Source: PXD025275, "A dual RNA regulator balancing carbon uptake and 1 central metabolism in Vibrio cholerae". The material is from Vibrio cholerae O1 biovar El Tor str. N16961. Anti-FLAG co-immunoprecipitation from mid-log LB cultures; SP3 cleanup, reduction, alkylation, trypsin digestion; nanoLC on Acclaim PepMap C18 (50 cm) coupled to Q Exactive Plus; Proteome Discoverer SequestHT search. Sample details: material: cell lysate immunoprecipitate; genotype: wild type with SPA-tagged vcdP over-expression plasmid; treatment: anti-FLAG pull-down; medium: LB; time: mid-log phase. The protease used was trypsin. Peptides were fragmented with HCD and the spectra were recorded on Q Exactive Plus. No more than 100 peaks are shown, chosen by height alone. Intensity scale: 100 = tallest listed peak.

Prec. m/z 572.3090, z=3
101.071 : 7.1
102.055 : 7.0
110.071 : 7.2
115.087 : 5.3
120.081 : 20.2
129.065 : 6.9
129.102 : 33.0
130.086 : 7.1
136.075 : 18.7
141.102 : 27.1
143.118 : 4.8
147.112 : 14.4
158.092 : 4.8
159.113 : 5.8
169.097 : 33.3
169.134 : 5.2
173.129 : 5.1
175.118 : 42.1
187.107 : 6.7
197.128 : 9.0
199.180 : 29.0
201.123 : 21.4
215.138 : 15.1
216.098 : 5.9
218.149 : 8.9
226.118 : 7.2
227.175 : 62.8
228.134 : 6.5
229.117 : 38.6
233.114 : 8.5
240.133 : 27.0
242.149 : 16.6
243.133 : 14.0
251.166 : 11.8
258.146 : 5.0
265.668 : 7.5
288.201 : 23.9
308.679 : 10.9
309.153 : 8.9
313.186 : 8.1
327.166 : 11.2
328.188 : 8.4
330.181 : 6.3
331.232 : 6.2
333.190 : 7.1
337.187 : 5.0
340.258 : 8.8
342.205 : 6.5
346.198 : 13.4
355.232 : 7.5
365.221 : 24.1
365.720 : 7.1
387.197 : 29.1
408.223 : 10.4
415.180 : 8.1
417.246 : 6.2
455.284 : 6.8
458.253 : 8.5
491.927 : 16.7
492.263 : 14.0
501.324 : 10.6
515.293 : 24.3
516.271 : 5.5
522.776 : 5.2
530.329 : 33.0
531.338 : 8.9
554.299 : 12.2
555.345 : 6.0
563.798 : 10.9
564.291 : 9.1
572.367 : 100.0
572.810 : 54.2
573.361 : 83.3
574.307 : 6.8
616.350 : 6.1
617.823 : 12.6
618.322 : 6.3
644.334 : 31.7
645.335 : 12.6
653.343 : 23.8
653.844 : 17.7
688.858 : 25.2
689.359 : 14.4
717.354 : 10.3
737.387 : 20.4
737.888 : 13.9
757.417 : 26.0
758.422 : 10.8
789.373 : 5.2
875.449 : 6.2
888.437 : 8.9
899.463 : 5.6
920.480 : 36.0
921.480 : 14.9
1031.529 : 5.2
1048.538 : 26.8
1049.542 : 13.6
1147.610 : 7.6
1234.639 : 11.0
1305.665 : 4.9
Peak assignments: 101.071 is a2 | 102.055 is imm E | 129.065 is b2 | 136.075 is imm Y | 158.092 is y1-NH3 | 175.118 is y1 | 240.133 is int PAA | 242.149 is b3 | 258.146 is y4^2+ | 327.166 is int PAAS | 387.197 is y3 | 491.927 is y13^3+ | 492.263 is y13^3+ 13C | 515.293 is y4 | 574.307 is y9^2+ | 617.823 is y10^2+ | 618.322 is y10^2+ 13C | 644.334 is y5 | 645.335 is y5 13C | 653.343 is y11^2+ | 653.844 is y11^2+ 13C | 688.858 is y12^2+ | 689.359 is y12^2+ 13C | 737.387 is y13^2+ | 737.888 is y13^2+ 13C | 757.417 is y6 | 758.422 is y6 13C | 920.480 is y7 | 921.480 is y7 13C | 1048.538 is y8 | 1049.542 is y8 13C | 1147.610 is y9 | 1234.639 is y10 | 1305.665 is y11
Putative peptide: AGLPAASVQYIEKPDR
Probability correct: 99%
Molecular formula: C76H123N21O24 | Mass error: +0.1 ppm | Matched intensity: 36% | Bond coverage: 13 of 15 | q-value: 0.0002 | Protein's organism: Vibrio cholerae